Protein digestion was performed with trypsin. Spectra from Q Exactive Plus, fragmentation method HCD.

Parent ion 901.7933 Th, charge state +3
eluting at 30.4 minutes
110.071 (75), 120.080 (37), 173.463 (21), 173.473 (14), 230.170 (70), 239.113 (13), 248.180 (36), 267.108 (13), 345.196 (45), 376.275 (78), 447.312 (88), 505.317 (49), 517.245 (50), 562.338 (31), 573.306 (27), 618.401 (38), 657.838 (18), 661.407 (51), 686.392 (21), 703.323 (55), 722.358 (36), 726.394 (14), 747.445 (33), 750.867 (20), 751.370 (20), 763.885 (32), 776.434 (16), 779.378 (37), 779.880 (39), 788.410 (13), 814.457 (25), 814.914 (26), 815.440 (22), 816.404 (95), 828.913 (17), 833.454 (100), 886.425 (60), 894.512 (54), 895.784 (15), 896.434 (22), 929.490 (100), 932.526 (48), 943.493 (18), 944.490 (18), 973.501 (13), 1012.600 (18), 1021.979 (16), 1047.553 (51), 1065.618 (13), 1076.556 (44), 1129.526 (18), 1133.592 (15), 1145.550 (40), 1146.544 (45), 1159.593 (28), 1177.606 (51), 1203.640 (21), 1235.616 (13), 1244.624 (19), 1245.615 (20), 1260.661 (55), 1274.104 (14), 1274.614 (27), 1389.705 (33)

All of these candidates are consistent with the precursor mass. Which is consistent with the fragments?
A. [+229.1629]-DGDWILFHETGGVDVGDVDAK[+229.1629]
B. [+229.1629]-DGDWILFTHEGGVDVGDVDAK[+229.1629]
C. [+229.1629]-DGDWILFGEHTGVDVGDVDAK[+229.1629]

The answer is B.

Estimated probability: 99%
Marked peaks:
ion	m/z
y(1)	376.275
y(2)	447.312
y(3)	562.338
y(4)	661.407
y(5)	776.434
y(6)	833.454
y(7)	932.526
y(8)	1047.553
y(10)	1203.640
y(11)	1260.661
y(12)	1389.705
y(13)++	763.885
y(16)++	944.490
b(1)	345.196
b(3)	517.245
b(4)	703.323
b(5)	816.404
b(6)	929.490
b(7)	1076.556
b(8)	1177.606
b(9)++	657.838
b(10)++	722.358
b(11)++	750.867
b(12)++	779.378
b(13)++	828.913
b(14)++	886.425
b(17)++	1021.979
y(6)-H2O	815.440
b(8)-H2O	1159.593
a(5)	788.410
precursor-H2O+++	895.784
internal TH	239.113
internal HE	267.108
imm. H	110.071
imm. F	120.080
intact tag	230.170
b(11)++ iso1	751.370
b(12)++ iso1	779.880